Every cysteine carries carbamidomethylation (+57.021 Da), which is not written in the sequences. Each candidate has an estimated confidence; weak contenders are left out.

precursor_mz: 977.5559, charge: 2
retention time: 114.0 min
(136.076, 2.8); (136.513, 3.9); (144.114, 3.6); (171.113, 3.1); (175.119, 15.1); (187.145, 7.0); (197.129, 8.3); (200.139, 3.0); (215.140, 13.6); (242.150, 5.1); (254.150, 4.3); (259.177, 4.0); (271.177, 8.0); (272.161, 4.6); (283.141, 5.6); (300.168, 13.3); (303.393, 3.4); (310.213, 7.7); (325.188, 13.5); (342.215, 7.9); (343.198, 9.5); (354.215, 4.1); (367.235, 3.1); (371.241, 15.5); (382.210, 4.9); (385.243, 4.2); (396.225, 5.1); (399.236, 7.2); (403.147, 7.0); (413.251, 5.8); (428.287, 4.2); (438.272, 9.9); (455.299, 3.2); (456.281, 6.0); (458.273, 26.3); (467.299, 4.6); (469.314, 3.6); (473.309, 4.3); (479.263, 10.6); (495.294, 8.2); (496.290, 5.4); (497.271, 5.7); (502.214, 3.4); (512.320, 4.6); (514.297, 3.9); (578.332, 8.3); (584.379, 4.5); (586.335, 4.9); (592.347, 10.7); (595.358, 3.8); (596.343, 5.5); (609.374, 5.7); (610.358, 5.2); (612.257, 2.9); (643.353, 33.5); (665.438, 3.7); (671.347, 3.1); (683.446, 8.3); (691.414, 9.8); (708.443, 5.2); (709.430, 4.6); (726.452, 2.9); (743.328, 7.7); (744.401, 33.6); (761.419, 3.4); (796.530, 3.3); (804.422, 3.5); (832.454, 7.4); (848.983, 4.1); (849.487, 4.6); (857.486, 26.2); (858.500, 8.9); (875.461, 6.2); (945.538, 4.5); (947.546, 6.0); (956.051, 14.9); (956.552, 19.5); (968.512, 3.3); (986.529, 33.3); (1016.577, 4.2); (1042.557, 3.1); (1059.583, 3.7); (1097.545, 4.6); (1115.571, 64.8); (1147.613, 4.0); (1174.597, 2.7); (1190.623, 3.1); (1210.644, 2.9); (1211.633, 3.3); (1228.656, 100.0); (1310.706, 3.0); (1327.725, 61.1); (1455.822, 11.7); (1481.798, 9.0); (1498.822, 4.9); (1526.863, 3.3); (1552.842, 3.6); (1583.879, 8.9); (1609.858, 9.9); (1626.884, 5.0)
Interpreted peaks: y1 +R (175.119), y3 +PV (371.241), y4 +S (458.273), y5 +Q (586.335), y6 +G (643.353), y7 +T (744.401), y8 +L (857.486), y9 +E (986.529), y10 +E (1115.571), y11 +I (1228.656), y12 +V (1327.725), y13 +K(carb) (1498.822), y15 +GA (1626.884), b2 +LT (215.140), b4 +IG (385.243), b5 +A (456.281), b7 +K(carb)V (726.452), b15 (1583.879), y3-NH3 (354.215), y9-H2O (968.512), y11-H2O (1210.644), y11-NH3 (1211.633), y12-NH3 (1310.706), y13-NH3 (1481.798), y14-NH3 (1552.842), y15-NH3 (1609.858), b2-H2O (197.129), b3-H2O (310.213), b4-H2O (367.235), b5-H2O (438.272), b6-H2O (609.374), b6-NH3 (610.358), b7-H2O (708.443), b7-NH3 (709.430), b16-NH3^2+ (832.454), a2 (187.145), a5 (428.287), int. IG (171.113), int. IGA (242.150), int. TIG-H2O (254.150), int. K(carb)V (271.177), int. TIG (272.161), int. GAK(carb) (300.168), int. AK(carb)V (342.215), int. TIGA (343.198), int. GAK(carb)V (399.236), int. IGAK(carb) (413.251), int. AK(carb)VI (455.299)
Ranking:
1) LTIGAK(carb)VIEELTGQSPVR [0.90]
Chemical formula: C85H148N24O28; Precursor mass error: +4.0 ppm; Intensity explained: 68%; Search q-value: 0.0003; Protein: Large ribosomal subunit protein uL5 (rpl5, Q6LXE0); Position in protein: 33-50; Organism: Methanococcus maripaludis; Order taken from the database: L1-T2, P16-V17

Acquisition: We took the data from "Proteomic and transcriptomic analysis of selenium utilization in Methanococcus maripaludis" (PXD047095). The sample under study is from Methanococcus maripaludis. Experimental condition: strain: JJ (DSM 2067); genome: CP026606; material: cells; medium: McSe medium. Protease for the digest: trypsin. Instrument and fragmentation method: Q Exactive, HCD.